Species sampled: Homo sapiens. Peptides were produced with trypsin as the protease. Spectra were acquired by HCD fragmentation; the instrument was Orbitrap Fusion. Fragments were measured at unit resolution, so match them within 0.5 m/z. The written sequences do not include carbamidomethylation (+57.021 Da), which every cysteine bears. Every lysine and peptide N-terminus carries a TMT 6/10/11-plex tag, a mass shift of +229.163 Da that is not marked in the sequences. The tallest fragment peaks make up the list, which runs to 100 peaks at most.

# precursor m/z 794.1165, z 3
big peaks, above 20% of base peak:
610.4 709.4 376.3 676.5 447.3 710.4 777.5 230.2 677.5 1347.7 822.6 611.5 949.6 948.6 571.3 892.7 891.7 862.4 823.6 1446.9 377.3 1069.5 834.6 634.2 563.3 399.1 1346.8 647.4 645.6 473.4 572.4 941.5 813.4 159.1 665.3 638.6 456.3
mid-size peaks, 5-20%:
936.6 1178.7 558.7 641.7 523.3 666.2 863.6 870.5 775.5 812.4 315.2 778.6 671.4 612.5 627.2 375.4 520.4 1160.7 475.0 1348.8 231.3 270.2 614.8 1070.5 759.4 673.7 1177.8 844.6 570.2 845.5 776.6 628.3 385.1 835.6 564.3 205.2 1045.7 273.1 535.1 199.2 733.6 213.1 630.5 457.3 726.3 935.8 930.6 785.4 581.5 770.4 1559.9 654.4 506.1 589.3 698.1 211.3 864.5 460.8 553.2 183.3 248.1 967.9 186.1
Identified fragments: 376.3 [y(1) +K], 447.3 [y(2) +A], 610.4 [y(3) +Y], 709.4 [y(4) +V], 822.6 [y(5) +I], 563.3 [b(2) +FW], 676.5 [b(3) +I], 777.5 [b(4) +T], 891.7 [b(5) +N], 948.6 [b(6) +G], 1045.7 [b(7) +P], 1160.7 [b(8) +D], 1346.8 [b(10) +AD], 930.6 [b(6)-H2O], 159.1 [imm W], 564.3 [b(2) iso1], 611.5 [y(3) iso1], 778.6 [b(4) iso1]
Proposed sequence: FWITNGPDADVLIVYAK 99%
Modifications: only the fixed ones | Theoretical neutral mass: 2379.3244 Da | Intensity explained: 32% | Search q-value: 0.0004 | From protein: Isovaleryl-CoA dehydrogenase, mitochondrial (IVD, P26440) | Residues: 197-213 | Organism: Homo sapiens